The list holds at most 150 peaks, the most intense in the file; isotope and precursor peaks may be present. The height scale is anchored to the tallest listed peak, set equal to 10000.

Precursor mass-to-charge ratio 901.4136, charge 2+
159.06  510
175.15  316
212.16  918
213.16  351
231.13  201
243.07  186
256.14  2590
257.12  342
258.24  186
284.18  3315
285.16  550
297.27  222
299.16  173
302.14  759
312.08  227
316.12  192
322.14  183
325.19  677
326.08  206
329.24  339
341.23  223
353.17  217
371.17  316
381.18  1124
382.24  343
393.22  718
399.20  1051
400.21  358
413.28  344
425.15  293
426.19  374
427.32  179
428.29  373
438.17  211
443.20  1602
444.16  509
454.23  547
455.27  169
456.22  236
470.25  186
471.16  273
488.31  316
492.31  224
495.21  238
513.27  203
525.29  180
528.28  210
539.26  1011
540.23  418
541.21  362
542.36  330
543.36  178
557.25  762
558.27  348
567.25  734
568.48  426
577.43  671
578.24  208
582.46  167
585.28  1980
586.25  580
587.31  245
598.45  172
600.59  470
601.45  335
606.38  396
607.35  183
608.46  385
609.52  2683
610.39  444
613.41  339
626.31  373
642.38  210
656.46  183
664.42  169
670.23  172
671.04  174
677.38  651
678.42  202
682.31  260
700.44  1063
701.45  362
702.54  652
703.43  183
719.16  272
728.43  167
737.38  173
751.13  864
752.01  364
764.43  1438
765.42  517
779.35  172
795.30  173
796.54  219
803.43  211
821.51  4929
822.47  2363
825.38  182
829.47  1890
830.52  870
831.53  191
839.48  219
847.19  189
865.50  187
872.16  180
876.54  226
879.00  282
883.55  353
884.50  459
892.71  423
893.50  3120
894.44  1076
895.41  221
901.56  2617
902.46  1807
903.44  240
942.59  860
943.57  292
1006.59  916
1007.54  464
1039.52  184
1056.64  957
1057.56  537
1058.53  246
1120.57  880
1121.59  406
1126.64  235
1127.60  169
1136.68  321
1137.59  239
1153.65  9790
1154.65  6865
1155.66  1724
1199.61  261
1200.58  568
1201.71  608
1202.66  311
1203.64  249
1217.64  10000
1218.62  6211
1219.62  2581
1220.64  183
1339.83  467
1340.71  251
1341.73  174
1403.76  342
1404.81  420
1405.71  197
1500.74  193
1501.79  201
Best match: EGDPWPNIESANVAM(ox)R
Probability: 0.99
Next best: none
Modified residues: oxidation on M15 | Chemical formula: C76H116N22O27S | Calculated monoisotopic mass: 1800.8101 Da | Error: +1.4 ppm | Matched intensity: 38% | Bond coverage: 12 of 15 | Residues whose order the peaks leave open: E1-D3, A14-M15
Interpreted peaks:
- y1 +R, 175.15
- y3 +AM(ox), 393.22
- y4 +V, 492.31
- y5 +N, 606.38
- y6 +A, 677.38
- y7 +S, 764.43
- y8 +E, 893.50
- y9 +I, 1006.59
- y10 +N, 1120.57
- y11 +P, 1217.64
- y11++, 609.52
- y12 +W, 1403.76
- y13++ +P, 751.13
- b3 +EGD, 302.14
- b4 +P, 399.20
- b5 +W, 585.28
- b6 +P, 682.31
- y11-H2O, 1199.61
- y11-NH3, 1200.58
- b3-H2O, 284.18
- b4-H2O, 381.18
- b5-H2O, 567.25
- a4, 371.17
- a5, 557.25
- b4-H2O iso1, 382.24
- b4 iso1, 400.21
- b5 iso1, 586.25
- y5 iso1, 607.35
- y6 iso1, 678.42
- y7 iso1, 765.42
- y8 iso1, 894.44
- y9 iso1, 1007.54
- y10 iso1, 1121.59
- y11 iso1, 1218.62

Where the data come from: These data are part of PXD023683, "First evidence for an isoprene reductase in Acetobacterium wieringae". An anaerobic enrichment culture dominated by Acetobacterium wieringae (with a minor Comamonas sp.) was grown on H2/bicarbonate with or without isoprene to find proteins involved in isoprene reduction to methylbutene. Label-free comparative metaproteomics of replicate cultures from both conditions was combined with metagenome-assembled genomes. The sample: organism: enrichment culture (Acetobacterium wieringae and Comamonas sp.); material: cells; medium: H2/bicarbonate minimal medium; treatment: isoprene; time: 10 days. Proteolysis was carried out with trypsin. Instrument: Orbitrap Fusion Lumos (fragmentation by HCD). Expect fragment mass errors of up to 0.5 m/z.